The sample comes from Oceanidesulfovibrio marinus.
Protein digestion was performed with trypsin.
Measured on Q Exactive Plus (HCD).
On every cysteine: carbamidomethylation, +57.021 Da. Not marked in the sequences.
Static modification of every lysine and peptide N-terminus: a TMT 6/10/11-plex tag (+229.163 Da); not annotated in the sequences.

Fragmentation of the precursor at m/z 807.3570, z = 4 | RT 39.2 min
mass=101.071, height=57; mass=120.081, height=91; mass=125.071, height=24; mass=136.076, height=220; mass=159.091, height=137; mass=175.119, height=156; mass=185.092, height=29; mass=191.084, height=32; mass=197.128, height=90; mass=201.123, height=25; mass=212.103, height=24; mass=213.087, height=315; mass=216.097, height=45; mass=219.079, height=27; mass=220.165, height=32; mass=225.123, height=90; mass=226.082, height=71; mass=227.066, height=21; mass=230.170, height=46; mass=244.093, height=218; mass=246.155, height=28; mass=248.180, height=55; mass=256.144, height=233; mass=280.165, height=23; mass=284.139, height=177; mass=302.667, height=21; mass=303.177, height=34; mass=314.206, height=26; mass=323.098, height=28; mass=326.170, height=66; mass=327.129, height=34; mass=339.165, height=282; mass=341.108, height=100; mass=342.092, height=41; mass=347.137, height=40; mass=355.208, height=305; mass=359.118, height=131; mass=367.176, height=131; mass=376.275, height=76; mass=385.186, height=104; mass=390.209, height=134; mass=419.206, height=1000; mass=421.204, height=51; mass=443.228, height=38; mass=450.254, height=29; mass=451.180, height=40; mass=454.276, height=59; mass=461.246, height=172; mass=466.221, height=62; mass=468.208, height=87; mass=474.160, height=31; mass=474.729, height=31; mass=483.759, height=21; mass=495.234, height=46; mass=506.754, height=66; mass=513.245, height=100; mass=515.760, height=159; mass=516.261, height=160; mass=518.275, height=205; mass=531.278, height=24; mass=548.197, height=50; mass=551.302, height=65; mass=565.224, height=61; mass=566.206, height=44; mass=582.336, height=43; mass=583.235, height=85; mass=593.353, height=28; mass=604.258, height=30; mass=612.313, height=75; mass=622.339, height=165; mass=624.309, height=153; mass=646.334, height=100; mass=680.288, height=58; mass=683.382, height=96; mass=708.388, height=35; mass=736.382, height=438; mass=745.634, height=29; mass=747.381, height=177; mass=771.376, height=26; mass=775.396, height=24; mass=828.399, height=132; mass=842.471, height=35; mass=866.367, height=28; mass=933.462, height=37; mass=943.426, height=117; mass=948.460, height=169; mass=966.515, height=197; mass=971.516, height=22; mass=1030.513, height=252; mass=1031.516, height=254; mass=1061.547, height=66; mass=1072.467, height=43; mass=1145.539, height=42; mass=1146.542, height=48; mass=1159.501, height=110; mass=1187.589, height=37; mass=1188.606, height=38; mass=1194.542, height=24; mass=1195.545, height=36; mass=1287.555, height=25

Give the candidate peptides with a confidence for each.
GYTANPDLYDNGWDQQSEDGFYASQR
Chance of being right: 90%
Alternative assignments: nothing close

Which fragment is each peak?
736.382 (b5), 136.076 (immonium Y), 461.246 (y4), 948.460 (b7), 622.339 (b4), 175.119 (y1), 624.309 (y5), 159.091 (immonium W), 390.209 (y3), 828.399 (y7), 943.426 (y8), 1159.501 (y10), 120.081 (immonium F), 1061.547 (b8), 326.170 (int. PDL), 551.302 (b3), 101.071 (immonium Q), 230.170 (intact tag), 1072.467 (y9), 708.388 (a5), 327.129 (int. NPD), 303.177 (y2), 604.258 (int. PDLYD), 450.254 (b2), 771.376 (y6), 1287.555 (y11)

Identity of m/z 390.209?
At m/z 390.209 the ion is y3, which denotes the last 3 residues (SQR), charge 1+.

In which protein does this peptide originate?
Outer membrane homotrimeric porin (DQK91_00960, A0A6P1ZL49), residues 37 to 62.